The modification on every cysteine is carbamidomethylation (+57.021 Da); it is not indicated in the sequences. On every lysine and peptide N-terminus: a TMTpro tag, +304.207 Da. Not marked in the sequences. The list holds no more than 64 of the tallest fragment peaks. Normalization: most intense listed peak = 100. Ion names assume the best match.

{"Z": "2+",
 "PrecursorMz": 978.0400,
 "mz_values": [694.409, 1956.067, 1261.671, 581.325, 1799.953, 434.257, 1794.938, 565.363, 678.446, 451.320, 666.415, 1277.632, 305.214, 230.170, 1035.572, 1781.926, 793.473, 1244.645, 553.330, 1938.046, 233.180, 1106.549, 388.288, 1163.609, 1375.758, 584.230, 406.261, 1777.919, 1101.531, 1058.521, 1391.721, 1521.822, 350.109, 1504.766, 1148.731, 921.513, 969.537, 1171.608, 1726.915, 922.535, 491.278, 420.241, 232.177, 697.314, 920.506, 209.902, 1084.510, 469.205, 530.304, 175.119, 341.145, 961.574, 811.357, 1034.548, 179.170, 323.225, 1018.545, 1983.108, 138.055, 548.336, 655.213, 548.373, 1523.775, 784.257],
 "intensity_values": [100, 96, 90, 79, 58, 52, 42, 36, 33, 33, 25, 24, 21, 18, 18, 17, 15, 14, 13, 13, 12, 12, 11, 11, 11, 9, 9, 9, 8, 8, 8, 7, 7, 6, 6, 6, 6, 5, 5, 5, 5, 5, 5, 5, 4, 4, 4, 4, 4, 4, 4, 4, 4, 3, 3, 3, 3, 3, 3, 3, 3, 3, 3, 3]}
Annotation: 451.320 is y1; 565.363 is y2; 678.446 is y3; 793.473 is y4; 1035.572 is y6; 1261.671 is y8; 1521.822 is y10; 434.257 is b1; 581.325 is b2; 694.409 is b3; 920.506 is b5; 1034.548 is b6; 1277.632 is b8; 1504.766 is b10; 548.336 is y2-17; 1018.545 is y6-17; 1244.645 is y8-17; 406.261 is a1; 553.330 is a2; 666.415 is a3; 341.145 is int PEN; 469.205 is int PENQ; 584.230 is int PENQD; 697.314 is int PENQDI; 305.214 is tag ion
Matches:
#1 EFLPENQDINK, high
PTMs: only the fixed ones
Monoisotopic mass: 1954.0657 Da
Share of listed intensity explained: 58%
Backbone bonds with an ion: 9 of 10
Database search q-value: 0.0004
Protein: Eukaryotic translation initiation factor 4 gamma 1 isoform X1 (EIF4G1, A0A9F5MUZ6)
Residues: 1401-1411
Protein's organism: Python bivittatus

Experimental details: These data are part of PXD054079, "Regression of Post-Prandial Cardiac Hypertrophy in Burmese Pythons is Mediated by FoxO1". Taxon: Python bivittatus. Experimental condition: material: heart ventricle tissue; mixed: pooled feeding timepoints (TMT multiplex). The proteins underwent trypsin digestion. Data acquired on Q Exactive HF-X. Charge deconvolution was applied to those fragments whose charge was readable.